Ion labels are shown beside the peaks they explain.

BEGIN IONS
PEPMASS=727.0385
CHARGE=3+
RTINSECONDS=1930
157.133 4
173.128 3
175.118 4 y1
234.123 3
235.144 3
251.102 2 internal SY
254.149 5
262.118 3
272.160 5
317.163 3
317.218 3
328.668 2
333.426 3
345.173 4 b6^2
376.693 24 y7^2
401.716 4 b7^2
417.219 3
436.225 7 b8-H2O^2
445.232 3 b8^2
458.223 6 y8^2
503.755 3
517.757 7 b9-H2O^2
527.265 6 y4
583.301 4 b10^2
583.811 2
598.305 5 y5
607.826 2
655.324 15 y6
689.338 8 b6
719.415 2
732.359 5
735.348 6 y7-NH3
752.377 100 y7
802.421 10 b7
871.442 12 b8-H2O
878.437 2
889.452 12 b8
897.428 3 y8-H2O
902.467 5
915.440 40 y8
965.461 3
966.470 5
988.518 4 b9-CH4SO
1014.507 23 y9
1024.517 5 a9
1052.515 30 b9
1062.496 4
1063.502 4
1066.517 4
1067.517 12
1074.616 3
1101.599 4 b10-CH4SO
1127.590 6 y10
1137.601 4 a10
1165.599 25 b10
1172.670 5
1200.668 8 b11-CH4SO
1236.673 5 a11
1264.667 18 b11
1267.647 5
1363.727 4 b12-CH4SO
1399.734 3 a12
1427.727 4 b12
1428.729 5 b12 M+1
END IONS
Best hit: RISQM(ox)GLSYLVYPGANHTR, probability 99%
Elemental formula: C95H151N29O28S
Precursor mass error: -3.1 ppm
Matched intensity: 81%
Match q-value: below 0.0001
Organism: Flavobacterium johnsoniae
Neutral mass: 2178.094 Da
Residues the ladder does not order: R1-G6, N16-T18
Likely also present: NFEC(cam)GIESVGNAR (2+, m/z 726.83): 262.118 = b2 | 417.219 = y4 | 732.359 = y7 | 902.467 = y9 | 1062.496 = y10

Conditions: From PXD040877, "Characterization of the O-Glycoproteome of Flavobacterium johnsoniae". The sample was sourced from Flavobacterium johnsoniae UW101. Experimental condition: strain: UW101; extract: SDS-PAGE gel bands, trypsin digest. enzyme=trypsin. Analysis was carried out on Orbitrap Fusion Lumos.